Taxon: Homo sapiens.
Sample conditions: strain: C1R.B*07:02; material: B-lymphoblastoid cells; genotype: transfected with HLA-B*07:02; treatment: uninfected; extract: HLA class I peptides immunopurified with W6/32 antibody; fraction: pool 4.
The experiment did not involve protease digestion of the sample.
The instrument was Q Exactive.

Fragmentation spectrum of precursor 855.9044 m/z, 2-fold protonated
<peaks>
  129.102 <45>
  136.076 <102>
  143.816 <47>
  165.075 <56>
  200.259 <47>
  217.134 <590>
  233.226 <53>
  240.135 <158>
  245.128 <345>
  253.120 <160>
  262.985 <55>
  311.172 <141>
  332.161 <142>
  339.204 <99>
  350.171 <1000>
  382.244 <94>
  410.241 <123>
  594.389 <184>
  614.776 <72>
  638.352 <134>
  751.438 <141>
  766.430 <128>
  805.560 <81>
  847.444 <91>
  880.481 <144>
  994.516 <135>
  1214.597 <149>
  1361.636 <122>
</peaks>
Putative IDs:
#1 APAAVVELENYGM[+15.9949]PFS | 0.99
Mods: oxidation on M13 | Theoretical neutral mass: 1709.7971 Da | Bond coverage: 10 of 15 | Protein's organism: Homo sapiens
Fragment ions: [(136.076, "imm(Y)"), (217.134, "internal PF-CO"), (240.135, "b3"), (245.128, "internal PF"), (253.120, "y2"), (311.172, "b4"), (332.161, "y3-H2O"), (339.204, "internal PAAV"), (350.171, "y3"), (382.244, "a5"), (410.241, "b5"), (638.352, "b7"), (751.438, "b8"), (880.481, "b9"), (994.516, "b10"), (1214.597, "b12"), (1361.636, "b13")]